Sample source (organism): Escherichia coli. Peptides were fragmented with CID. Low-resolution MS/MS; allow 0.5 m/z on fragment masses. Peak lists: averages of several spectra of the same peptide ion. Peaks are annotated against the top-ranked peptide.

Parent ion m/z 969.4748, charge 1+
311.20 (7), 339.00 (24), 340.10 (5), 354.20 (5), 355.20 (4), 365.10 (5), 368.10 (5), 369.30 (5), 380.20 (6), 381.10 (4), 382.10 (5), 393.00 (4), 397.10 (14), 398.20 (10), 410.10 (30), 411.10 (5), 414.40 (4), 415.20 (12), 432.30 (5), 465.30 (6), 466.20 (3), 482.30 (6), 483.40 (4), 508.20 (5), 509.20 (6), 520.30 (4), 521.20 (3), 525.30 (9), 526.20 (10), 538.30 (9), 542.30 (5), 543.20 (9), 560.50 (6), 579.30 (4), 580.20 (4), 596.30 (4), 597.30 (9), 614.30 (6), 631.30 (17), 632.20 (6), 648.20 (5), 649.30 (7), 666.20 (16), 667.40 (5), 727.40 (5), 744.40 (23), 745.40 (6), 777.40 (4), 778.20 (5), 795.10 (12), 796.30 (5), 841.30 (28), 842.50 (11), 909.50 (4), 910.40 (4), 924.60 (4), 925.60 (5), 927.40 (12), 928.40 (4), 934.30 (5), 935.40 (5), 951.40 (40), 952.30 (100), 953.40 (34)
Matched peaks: y5 (631.30), y6 +L (744.40), b3 +Q(pyro)NL (339.00), b4 +A (410.10), b5 +Q (538.30), b6 +Q (666.20), y3-NH3 (415.20), y4-NH3 (543.20), y7-NH3 (841.30), prec-H2O (951.40), prec-NH3 (952.30), b4 isotope (411.10), y5 isotope (632.20), y6 isotope (745.40)
Match: Q(pyro)NLAQQER
Assignment confidence: very strong
Formula: C39H64N14O15 | Calculated mass: 968.4676 Da